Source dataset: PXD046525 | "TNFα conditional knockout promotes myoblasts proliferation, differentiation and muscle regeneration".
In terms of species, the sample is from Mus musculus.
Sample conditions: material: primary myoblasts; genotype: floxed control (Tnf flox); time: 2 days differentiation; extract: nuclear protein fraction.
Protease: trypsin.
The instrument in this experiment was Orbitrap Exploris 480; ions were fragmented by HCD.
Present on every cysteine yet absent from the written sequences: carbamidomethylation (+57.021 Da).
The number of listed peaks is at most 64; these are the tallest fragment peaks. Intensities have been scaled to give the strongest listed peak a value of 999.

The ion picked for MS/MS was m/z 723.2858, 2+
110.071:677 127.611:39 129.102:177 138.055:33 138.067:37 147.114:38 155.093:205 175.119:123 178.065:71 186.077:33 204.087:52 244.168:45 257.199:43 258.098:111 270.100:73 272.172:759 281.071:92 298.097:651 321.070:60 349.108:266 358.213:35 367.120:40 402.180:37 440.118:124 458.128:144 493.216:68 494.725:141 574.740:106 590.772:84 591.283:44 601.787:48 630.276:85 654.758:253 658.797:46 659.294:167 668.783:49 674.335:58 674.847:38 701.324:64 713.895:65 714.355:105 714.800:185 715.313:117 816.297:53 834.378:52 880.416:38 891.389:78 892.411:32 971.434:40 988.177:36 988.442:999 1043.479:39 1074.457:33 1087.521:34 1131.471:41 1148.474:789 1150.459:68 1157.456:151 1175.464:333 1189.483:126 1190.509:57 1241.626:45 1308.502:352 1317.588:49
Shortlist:
* HCCPGGFHCSAR	99%
Share of listed intensity explained: 52%
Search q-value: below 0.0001
Source protein: Progranulin (Grn, P28798)
Protein positions: 553-564
Observed mass: 1444.557 Da
Residues whose order the peaks leave open: G5-F7, C9-A11
Fragment assignments: 175.119 [y1] | 493.216 [y4] | 630.276 [y5] | 891.389 [y8] | 988.442 [y9] | 494.725 [y9(2+)] | 1148.474 [y10] | 574.740 [y10(2+)] | 1308.502 [y11] | 654.758 [y11(2+)] | 298.097 [b2] | 458.128 [b3] | 816.297 [b7] | 440.118 [b3-18] | 270.100 [a2] | 321.070 [internal CC] | 110.071 [H immonium]